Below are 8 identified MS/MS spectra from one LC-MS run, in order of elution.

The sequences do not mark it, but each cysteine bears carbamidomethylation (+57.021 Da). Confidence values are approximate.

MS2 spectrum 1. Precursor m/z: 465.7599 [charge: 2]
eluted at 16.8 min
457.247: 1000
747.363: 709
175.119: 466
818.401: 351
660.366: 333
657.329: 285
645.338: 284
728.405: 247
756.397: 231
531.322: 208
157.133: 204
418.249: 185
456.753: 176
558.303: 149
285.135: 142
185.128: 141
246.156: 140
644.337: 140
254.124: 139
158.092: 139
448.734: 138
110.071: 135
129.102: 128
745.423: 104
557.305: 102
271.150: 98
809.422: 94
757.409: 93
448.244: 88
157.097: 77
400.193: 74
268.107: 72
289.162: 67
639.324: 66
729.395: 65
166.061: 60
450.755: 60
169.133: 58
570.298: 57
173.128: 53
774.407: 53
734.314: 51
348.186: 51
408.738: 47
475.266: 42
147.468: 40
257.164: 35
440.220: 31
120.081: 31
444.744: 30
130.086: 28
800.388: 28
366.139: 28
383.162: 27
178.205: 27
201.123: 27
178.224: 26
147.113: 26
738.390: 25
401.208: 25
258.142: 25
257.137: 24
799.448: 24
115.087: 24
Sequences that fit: {"NRELGSVR": 0.99}
Precursor mass error: +1.0 ppm
Bonds covered: 6 of 7
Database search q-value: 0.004
Observed mass: 929.505 Da
Peptide ends: one end was not made by the enzyme
Residues whose order the peaks leave open: L4-G5
Explained peaks: y1-NH3 = 158.092, y1 = 175.119, b2-NH3 = 254.124, internal LGS = 258.142, b2 = 271.150, b3-NH3 = 383.162, b3 = 400.193, y4-NH3 = 401.208, y7(2+) = 408.738, precursor-H2O(2+) = 456.753, precursor-NH3(2+) = 457.247, y5 = 531.322, b5 = 570.298, b6-H2O = 639.324, b6 = 657.329, y6 = 660.366, a7 = 728.405, b7-H2O = 738.390, b7 = 756.397, b7 M+1 = 757.409, y7-NH3 = 799.448

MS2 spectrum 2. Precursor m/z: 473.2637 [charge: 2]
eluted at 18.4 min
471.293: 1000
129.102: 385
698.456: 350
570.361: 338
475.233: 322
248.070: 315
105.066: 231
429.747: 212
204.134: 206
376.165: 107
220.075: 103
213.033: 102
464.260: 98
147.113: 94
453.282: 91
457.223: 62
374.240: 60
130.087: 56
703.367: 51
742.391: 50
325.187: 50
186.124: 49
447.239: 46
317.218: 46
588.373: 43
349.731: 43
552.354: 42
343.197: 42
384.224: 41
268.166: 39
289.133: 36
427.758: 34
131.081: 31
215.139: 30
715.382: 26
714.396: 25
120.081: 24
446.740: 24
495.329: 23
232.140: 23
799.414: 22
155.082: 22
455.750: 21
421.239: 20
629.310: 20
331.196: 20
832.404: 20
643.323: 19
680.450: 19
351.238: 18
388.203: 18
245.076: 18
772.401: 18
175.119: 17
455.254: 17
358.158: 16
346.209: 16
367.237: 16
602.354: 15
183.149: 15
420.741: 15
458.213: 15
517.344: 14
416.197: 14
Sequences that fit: {"SCKVPGLGK": 0.99}
Precursor mass error: +1.6 ppm
Bonds covered: 8 of 8
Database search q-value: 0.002
Observed mass: 944.513 Da
Residues whose order the peaks leave open: none
Explained peaks: y1-H2O = 129.102, y1-NH3 = 130.087, y1 = 147.113, internal PG = 155.082, y2-H2O = 186.124, y2 = 204.134, a2 = 220.075, b2 = 248.070, internal PGL = 268.166, internal CK = 289.133, y3 = 317.218, internal PGLG = 325.187, y7(2+) = 349.731, b3-H2O = 358.158, internal VPGL = 367.237, y4 = 374.240, b3 = 376.165, internal CKV = 388.203, y8(2+) = 429.747, a4 = 447.239, b4-H2O = 457.223, precursor-H2O(2+) = 464.260, y5 = 471.293, b4 = 475.233, y6 = 570.361, b6 = 629.310, y7 = 698.456, a7 = 714.396, b7 = 742.391, b8 = 799.414

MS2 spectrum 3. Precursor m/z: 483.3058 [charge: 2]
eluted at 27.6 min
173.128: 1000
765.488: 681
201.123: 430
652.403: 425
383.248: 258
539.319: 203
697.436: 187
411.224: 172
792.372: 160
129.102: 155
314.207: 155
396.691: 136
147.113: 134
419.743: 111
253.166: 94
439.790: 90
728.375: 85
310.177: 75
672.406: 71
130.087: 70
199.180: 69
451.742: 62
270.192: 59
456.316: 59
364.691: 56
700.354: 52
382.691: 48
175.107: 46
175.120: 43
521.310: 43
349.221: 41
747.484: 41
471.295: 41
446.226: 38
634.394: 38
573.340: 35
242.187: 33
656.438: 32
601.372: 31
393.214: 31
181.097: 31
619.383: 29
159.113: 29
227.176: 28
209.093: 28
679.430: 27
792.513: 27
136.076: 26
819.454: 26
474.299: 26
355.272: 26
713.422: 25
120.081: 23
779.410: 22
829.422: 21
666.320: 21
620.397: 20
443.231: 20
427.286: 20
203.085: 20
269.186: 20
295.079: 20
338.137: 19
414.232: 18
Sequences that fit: {"SLLLKTYK": 0.99}
Precursor mass error: +1.4 ppm
Bonds covered: 7 of 7
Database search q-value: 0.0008
Observed mass: 964.597 Da
Peptide ends: one end was not made by the enzyme
Residues whose order the peaks leave open: none
Explained peaks: y1-H2O = 129.102, y1-NH3 = 130.087, Y immonium = 136.076, y1 = 147.113, a2 = 173.128, internal LL-CO = 199.180, b2 = 201.123, internal LL = 227.176, internal LK = 242.187, y2 = 310.177, b3 = 314.207, internal LLK = 355.272, y6(2+) = 383.248, y3-H2O = 393.214, y3 = 411.224, y7(2+) = 439.790, internal LLKT = 456.316, precursor-H2O(2+) = 474.299, y4-H2O = 521.310, y4 = 539.319, y5-H2O = 634.394, y5 = 652.403, b6 = 656.438, y6-H2O = 747.484, y6 = 765.488

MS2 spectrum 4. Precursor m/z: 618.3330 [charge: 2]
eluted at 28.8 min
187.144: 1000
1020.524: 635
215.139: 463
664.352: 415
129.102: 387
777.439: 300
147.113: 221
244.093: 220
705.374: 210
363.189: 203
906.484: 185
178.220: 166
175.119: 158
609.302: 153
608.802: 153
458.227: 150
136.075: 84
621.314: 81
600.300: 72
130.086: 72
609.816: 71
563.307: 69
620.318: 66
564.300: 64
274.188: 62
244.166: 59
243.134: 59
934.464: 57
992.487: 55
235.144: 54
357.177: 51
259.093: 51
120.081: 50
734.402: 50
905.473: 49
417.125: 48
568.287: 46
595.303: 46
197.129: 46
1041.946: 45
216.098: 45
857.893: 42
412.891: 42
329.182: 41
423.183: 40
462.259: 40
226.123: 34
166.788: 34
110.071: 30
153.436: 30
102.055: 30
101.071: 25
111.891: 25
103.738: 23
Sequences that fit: {"TLNEITTVTDK picked at isotope +1": 0.99}
Bonds covered: 8 of 10
Observed mass: 1234.651 Da (M+1 peak)
Residues whose order the peaks leave open: T1-L2, T9-D10
Explained peaks: E immonium = 102.055, y1-H2O = 129.102, y1-NH3 = 130.086, y1 = 147.113, a2 = 187.144, b2-H2O = 197.129, b2 = 215.139, internal NE-CO = 216.098, internal EI = 243.134, internal NE = 244.093, b3 = 329.182, internal LNE = 357.177, y3 = 363.189, b4 = 458.227, y4 = 462.259, y5 = 563.307, y5 M+1 = 564.300, y6 = 664.352, y7 = 777.439, y8 = 906.484, y9 = 1020.524

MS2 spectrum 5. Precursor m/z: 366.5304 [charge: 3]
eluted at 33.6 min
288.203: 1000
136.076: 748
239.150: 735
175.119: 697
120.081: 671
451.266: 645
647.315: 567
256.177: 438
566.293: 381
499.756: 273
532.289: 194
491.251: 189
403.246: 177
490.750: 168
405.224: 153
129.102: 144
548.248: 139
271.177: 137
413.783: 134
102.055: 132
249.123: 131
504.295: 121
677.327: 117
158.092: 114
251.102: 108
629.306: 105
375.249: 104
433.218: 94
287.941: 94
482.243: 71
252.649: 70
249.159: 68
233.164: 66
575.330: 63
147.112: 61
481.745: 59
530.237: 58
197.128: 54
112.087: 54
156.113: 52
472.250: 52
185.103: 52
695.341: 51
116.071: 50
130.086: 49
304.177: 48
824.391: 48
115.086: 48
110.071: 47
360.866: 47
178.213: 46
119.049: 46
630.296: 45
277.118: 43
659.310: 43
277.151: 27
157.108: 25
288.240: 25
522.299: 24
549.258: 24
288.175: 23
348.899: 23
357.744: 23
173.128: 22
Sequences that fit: {"VRFEDYLR": 0.99}
Precursor mass error: +2.6 ppm
Bonds covered: 7 of 7
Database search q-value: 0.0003
Observed mass: 1096.569 Da
Peptide ends: one end was not made by the enzyme
Residues whose order the peaks leave open: none
Explained peaks: E immonium = 102.055, R-NH3 immonium = 112.087, b2-NH3(2+) = 120.081, Y immonium = 136.076, y1-H2O = 157.108, y1-NH3 = 158.092, y1 = 175.119, b2-NH3 = 239.150, internal FE-CO = 249.123, internal YL-CO = 249.159, b2 = 256.177, y2-NH3 = 271.177, internal FE = 277.118, internal YL = 277.151, y2 = 288.203, internal RF = 304.177, a3 = 375.249, b3 = 403.246, internal RFE = 433.218, y3 = 451.266, y7-H2O(2+) = 490.750, y7-H2O(2+) M+1 = 491.251, y7(2+) = 499.756, a4 = 504.295, b4 = 532.289, internal RFED = 548.248, internal RFED M+1 = 549.258, y4 = 566.293, b5-H2O = 629.306, b5 = 647.315, y5-H2O = 677.327, y5 = 695.341, y6-H2O = 824.391

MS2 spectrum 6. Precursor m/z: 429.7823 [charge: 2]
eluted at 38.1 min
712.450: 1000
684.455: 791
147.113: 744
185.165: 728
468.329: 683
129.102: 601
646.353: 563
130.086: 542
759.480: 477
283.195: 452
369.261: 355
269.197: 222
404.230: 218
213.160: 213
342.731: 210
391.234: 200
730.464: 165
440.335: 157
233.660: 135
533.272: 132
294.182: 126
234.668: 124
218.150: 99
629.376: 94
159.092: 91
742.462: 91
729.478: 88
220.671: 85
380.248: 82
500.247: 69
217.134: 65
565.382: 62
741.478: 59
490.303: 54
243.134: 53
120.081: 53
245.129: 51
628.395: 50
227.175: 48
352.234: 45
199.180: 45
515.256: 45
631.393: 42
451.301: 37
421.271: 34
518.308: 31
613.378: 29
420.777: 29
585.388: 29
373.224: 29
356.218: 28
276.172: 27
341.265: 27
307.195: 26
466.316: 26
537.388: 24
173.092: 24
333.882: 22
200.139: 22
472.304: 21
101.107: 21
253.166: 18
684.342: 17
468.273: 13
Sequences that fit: {"VLRVPFK": 0.99}
Precursor mass error: +1.6 ppm
Bonds covered: 6 of 6
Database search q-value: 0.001
Observed mass: 857.550 Da
Peptide ends: one end was not made by the enzyme
Residues whose order the peaks leave open: none
Explained peaks: K immonium = 101.107, F immonium = 120.081, y1-H2O = 129.102, y1-NH3 = 130.086, y1 = 147.113, a2 = 185.165, b2 = 213.160, internal PF-CO = 217.134, b4(2+) = 234.668, internal PF = 245.129, y2-H2O = 276.172, b5(2+) = 283.195, y2 = 294.182, a3 = 341.265, b3-NH3 = 352.234, b3 = 369.261, y3-H2O = 373.224, y6(2+) = 380.248, y3 = 391.234, precursor-H2O(2+) = 420.777, precursor-NH3(2+) = 421.271, a4 = 440.335, b4-NH3 = 451.301, internal LRVP = 466.316, b4 = 468.329, y4 = 490.303, a5 = 537.388, b5 = 565.382, y5-NH3 = 629.376, a6 = 684.455, b6 = 712.450, y6-NH3 = 742.462, y6 = 759.480

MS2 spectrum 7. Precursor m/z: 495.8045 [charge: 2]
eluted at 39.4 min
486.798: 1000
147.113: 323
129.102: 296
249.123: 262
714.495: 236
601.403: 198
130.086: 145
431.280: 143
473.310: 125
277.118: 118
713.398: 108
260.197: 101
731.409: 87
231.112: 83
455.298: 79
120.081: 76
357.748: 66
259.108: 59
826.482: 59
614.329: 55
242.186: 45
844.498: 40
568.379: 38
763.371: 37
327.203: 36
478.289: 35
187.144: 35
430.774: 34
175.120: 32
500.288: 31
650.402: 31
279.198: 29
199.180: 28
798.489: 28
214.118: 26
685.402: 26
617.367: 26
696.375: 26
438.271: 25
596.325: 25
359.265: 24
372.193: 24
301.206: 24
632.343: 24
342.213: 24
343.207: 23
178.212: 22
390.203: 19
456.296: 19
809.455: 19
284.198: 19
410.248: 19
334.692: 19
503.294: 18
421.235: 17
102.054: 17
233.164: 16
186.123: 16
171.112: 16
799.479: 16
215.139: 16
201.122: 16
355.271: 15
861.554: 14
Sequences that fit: {"EFLKNVLK": 0.99}
Precursor mass error: +3.5 ppm
Bonds covered: 7 of 7
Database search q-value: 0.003
Observed mass: 989.594 Da
Peptide ends: one end was not made by the enzyme
Residues whose order the peaks leave open: none
Explained peaks: a1 = 102.054, F immonium = 120.081, y1-H2O = 129.102, y1-NH3 = 130.086, y1 = 147.113, internal NV-CO = 186.123, internal NV = 214.118, y2-H2O = 242.186, a2 = 249.123, b2-H2O = 259.108, y2 = 260.197, b2 = 277.118, y5(2+) = 301.206, internal NVL = 327.203, internal KNV = 342.213, y6(2+) = 357.748, y3 = 359.265, b3-H2O = 372.193, b3 = 390.203, y7(2+) = 431.280, y4-H2O = 455.298, y4-H2O M+1 = 456.296, y4 = 473.310, precursor-H2O(2+) = 486.798, b4-H2O = 500.288, internal FLKN = 503.294, y5 = 601.403, b5-H2O = 614.329, b5 = 632.343, b6-H2O = 713.398, y6 = 714.495, b6 = 731.409, b7-H2O = 826.482, b7 = 844.498, y7 = 861.554

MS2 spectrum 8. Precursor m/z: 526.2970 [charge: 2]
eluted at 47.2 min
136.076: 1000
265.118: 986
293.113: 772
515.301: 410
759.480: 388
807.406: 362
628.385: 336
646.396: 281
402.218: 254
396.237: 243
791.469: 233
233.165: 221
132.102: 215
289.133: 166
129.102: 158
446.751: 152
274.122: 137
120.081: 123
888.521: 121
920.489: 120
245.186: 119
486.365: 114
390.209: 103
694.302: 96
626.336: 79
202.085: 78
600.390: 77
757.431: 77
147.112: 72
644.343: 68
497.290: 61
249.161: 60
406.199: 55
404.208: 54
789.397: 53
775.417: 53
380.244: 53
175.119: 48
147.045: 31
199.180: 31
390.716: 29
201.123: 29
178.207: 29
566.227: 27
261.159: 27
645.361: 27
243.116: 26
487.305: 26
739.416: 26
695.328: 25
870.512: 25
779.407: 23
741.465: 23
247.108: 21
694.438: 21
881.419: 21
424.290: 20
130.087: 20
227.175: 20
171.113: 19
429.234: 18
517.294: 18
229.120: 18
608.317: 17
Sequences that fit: {"YEICKLLL": 0.99}
Precursor mass error: +1.0 ppm
Bonds covered: 6 of 7
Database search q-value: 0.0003
Observed mass: 1050.579 Da
Peptide ends: one end was not made by the enzyme
Residues whose order the peaks leave open: K5-L6
Explained peaks: y1 = 132.102, Y immonium = 136.076, y2-H2O = 227.175, y2 = 245.186, a2 = 265.118, internal IC = 274.122, internal CK = 289.133, b2 = 293.113, y6(2+) = 380.244, internal ICK = 402.218, b6(2+) = 404.208, b3 = 406.199, y4 = 486.365, internal ICKL = 515.301, precursor-H2O(2+) = 517.294, b4 = 566.227, y5 = 646.396, y6 = 759.480, a6 = 779.407, b6-H2O = 789.397, b6 = 807.406, y7-H2O = 870.512, y7 = 888.521, b7 = 920.489

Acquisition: Sample details: run type: standard; material: synthetic tryptic peptide pool. Instrument: Orbitrap Fusion ETD; fragmentation: HCD. Source: synthetic peptides.